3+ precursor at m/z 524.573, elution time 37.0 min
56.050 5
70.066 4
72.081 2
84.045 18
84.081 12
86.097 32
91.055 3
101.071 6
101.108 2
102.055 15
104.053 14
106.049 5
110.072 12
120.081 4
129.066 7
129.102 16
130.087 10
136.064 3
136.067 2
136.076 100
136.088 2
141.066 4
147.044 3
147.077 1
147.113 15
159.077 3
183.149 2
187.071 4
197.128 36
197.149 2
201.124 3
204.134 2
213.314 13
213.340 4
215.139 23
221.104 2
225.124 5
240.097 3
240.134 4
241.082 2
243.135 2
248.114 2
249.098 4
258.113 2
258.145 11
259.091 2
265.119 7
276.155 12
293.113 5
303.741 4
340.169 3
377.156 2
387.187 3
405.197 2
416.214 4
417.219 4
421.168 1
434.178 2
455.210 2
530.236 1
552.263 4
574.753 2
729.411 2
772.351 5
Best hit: ELYEQHGYFEEK
How sure: 0.99
Modifications: none | Bond coverage: 7 of 11 | Observed mass: 1570.697 Da | Order not shown by the fragments: E1-L2, Y3-Q5, G7-Y8
Ions assigned: E-H2O immonium 84.045, K-NH3 immonium 84.081, L/I immonium 86.097, Q immonium 101.071, K immonium 101.108, a1 102.055, H immonium 110.072, F immonium 120.081, y1-H2O 129.102, y1-NH3 130.087, Y immonium 136.076, y1 147.113, a2 215.139, b2-H2O 225.124, int. EE-H2O 241.082, b2 243.135, y2-H2O 258.145, int. EE 259.091, int. YE-CO 265.119, y2 276.155, int. YE 293.113, y3-H2O 387.187, y3 405.197, y7²⁺ 455.210, y4 552.263, y9-H2O²⁺ 574.753, y6 772.351

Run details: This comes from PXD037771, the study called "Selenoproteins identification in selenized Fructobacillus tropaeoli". Sample from Fructobacillus tropaeoli. Conditions of this sample: strain: CRL 2034; material: cell-free extract; medium: MRSf; time: 24 h growth; extract: size-exclusion chromatography selenium peak fraction, trypsin digest. The protease here was trypsin. Mass spectrometer Q Exactive HF, fragmentation HCD.